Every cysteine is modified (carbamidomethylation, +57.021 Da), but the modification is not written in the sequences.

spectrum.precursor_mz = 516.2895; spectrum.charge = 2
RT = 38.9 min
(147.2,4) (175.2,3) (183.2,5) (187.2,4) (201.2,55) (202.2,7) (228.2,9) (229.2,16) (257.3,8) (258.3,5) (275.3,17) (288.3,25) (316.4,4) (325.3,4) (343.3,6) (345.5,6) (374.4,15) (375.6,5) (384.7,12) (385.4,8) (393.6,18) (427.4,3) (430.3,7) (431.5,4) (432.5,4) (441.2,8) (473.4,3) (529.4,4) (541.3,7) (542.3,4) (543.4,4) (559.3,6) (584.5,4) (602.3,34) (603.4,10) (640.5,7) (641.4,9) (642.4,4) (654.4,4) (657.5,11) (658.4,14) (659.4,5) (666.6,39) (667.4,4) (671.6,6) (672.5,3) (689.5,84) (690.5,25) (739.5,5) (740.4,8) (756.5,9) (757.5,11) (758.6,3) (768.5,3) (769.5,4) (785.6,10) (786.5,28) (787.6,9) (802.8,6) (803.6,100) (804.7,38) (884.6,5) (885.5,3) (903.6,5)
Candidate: DLNSEVVKK
Assignment confidence: very strong
Competing matches: n/a
Precursor mass error: -1.4 ppm; Bonds covered: 7 of 8; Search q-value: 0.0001; Protein's organism: Bdellovibrio bacteriovorus
Peak assignments: [(147.2, "y1"), (201.2, "a2"), (229.2, "b2"), (257.3, "y2-18"), (275.3, "y2"), (325.3, "b3-18"), (343.3, "b3"), (374.4, "y3"), (375.6, "y3 M+1"), (430.3, "b4"), (473.4, "y4"), (541.3, "b5-18"), (559.3, "b5"), (584.5, "y5-18"), (602.3, "y5"), (603.4, "y5 M+1"), (641.4, "b6-17"), (642.4, "b6-17 M+1"), (658.4, "b6"), (659.4, "b6 M+1"), (671.6, "y6-18"), (689.5, "y6"), (690.5, "y6 M+1"), (739.5, "b7-18"), (740.4, "b7-17"), (757.5, "b7"), (758.6, "b7 M+1"), (785.6, "y7-18"), (786.5, "y7-17"), (787.6, "y7-17 M+1"), (803.6, "y7"), (804.7, "y7 M+1"), (885.5, "b8")]

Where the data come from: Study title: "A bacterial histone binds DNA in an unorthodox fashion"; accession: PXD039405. Conditions of this sample: organism: Bdellovibrio bacteriovorus; material: cells; extract: sucrose gradient top fraction (soluble cytosolic proteins); method: LTQ Orbitrap Velos, CID, 120 min stepped gradient. Protease for the digest: trypsin. Frag. method: CID. The fragment scans are low resolution (about ±0.5 m/z).